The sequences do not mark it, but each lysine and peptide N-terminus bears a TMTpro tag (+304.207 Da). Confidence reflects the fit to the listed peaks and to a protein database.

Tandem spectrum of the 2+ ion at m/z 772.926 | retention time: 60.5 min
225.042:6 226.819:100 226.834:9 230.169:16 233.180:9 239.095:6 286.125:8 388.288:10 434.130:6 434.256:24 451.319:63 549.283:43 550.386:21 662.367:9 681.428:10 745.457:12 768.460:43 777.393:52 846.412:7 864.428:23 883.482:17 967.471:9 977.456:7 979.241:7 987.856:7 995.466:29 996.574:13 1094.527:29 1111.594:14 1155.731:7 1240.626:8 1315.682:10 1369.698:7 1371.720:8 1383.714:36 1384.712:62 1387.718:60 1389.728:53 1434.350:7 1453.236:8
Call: EDIDSMVK - 99%
Modified residues: only the fixed ones; Formula: C54[13C]14H115N11[15N]4O22S; Monoisotopic mass: 1543.8413 Da; Protein's organism: Bdellovibrio bacteriovorus; Stretches of unproven order: none
Interpreted peaks:
225.042 6 ?
226.819 100 ?
226.834 9 ?
230.169 16 ?
233.180 9 ?
239.095 6 ?
286.125 8 ?
388.288 10 ?
434.130 6 ?
434.256 24 b1
451.319 63 y1
549.283 43 b2
550.386 21 y2
662.367 9 b3
681.428 10 y3
745.457 12 ?
768.460 43 y4
777.393 52 b4
846.412 7 b5-18
864.428 23 b5
883.482 17 y5
967.471 9 a6
977.456 7 b6-18
979.241 7 ?
987.856 7 ?
995.466 29 b6
996.574 13 y6
1094.527 29 b7
1111.594 14 y7
1155.731 7 ?
1240.626 8 ?
1315.682 10 ?
1369.698 7 ?
1371.720 8 ?
1383.714 36 ?
1384.712 62 ?
1387.718 60 ?
1389.728 53 ?
1434.350 7 ?
1453.236 8 ?

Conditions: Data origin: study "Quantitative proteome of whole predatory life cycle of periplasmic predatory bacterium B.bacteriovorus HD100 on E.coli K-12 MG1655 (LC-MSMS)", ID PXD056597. Origin (species): Bdellovibrio bacteriovorus HD100. Recorded for this sample: strain: HD100 and K-12 MG1655; material: cell pellet; genotype: wild type; medium: Ca/HEPES buffer. Digested with trypsin. Mass spectrometer used: Orbitrap Fusion Lumos.